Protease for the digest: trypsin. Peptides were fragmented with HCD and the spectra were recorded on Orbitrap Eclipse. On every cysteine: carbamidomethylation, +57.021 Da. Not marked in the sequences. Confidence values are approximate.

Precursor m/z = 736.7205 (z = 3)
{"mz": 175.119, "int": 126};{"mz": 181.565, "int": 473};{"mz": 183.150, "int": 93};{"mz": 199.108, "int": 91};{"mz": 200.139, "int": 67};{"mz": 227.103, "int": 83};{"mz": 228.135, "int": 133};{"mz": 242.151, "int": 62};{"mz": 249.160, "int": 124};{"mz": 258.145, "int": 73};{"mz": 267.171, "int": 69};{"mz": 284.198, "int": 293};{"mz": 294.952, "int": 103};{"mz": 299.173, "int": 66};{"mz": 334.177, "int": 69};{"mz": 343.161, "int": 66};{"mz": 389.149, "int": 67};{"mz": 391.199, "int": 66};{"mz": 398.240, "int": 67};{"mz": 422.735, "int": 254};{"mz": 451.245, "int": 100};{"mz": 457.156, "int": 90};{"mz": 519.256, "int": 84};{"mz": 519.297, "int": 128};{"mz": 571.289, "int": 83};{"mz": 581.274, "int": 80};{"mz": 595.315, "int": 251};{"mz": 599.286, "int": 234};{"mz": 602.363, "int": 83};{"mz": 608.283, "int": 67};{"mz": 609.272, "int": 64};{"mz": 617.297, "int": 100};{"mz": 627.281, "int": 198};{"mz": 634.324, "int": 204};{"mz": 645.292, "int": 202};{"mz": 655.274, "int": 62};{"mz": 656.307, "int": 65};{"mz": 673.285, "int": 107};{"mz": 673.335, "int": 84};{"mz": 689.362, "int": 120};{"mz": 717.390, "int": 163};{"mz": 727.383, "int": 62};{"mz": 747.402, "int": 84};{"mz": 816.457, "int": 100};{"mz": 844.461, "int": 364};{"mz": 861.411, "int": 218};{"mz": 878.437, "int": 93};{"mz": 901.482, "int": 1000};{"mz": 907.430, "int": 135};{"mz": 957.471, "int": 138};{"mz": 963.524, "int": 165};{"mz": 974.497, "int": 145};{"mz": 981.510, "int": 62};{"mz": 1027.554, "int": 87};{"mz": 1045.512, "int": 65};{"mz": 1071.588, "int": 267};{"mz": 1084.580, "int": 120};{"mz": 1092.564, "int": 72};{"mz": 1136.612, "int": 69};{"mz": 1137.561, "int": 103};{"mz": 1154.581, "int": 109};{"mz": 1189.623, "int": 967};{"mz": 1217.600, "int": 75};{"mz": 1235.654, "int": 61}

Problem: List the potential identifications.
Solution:
1. IYNQK[+42.0106]GDLYK[+42.0106]GPIDCLVK 90%

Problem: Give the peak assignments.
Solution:
a2: 249.160
internal K[+42.0106]GD: 343.161
internal IDC: 389.149
b3: 391.199
y7 2+: 422.735
y8 2+: 451.245
b4: 519.256
y4: 519.297
internal PIDCL: 599.286
y5-NH3: 617.297
y5: 634.324
b5: 689.362
y6: 747.402
y7: 844.461
b7: 861.411
y8: 901.482
b8-NH3: 957.471
b8: 974.497
y9: 1071.588
b9: 1137.561

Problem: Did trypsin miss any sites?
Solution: No site was missed.

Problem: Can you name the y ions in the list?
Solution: y4, y5, y6, y7, y8 and y9.

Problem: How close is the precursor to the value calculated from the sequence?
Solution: Calculated m/z: 736.7172; error: +4.5 ppm.